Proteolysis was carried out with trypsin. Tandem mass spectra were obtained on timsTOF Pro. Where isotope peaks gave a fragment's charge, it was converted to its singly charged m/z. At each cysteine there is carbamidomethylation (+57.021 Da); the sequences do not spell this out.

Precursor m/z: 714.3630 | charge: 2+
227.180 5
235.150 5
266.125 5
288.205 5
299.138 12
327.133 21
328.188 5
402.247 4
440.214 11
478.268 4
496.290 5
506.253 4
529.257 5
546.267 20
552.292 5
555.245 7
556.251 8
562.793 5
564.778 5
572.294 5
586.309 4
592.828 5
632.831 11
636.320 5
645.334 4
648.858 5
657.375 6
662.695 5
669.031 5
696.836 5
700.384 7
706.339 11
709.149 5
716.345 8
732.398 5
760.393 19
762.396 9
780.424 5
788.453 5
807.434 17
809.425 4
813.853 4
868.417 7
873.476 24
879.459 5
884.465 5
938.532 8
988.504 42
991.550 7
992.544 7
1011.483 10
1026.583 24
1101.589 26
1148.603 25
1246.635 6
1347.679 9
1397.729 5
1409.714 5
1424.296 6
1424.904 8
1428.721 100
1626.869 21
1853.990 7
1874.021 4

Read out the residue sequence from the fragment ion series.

Precursor at m/z 714.3630 and 2+, hence neutral mass 1426.711 Da.

Start at 19.018 (water plus a proton) and follow the y series from the C-terminus:
y(n) 546.267: +527.249 = a gap (residues unknown)
y(n) 760.393: +214.126 = a gap (could be L/I + T, in either order)
y(n) 873.476: +113.083 = L/I
y(n) 988.504: +115.028 = D
y(n) 1101.589: +113.085 = L/I
Step from the final y ion to the whole peptide (MH+): 326.13 = possibly Y + Y

The b-ion series, read from the N-terminus, with a start of 1.007 (one proton):
b2 327.133: +326.126 = possibly Y + Y
b3 440.214: +113.081 = L/I
b4 555.245: +115.031 = D

Partial sequence: [326.126 Da]LDL[214.126 Da][527.249 Da]. I and L are not distinguished.

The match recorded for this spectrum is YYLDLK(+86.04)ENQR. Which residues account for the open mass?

Gap 326.126 -> YY (326.127)
Gap 214.126 -> K(+86.04) (214.132)
Gap 527.249 -> ENQR (527.245)
Its calculated mass is 1426.709 Da, and the precursor gives 1426.711.

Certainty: 90%
Fragment ions: 988.50 y7, 1101.59 y8, 873.48 y6, 327.13 b2, 546.27 y4, 760.39 y5, 299.14 a2, 440.21 b3, 632.83 y9²⁺, 555.25 b4, 1246.64 y9-H2O, 572.29 int(DLK(+86.04)E), 506.25 b7²⁺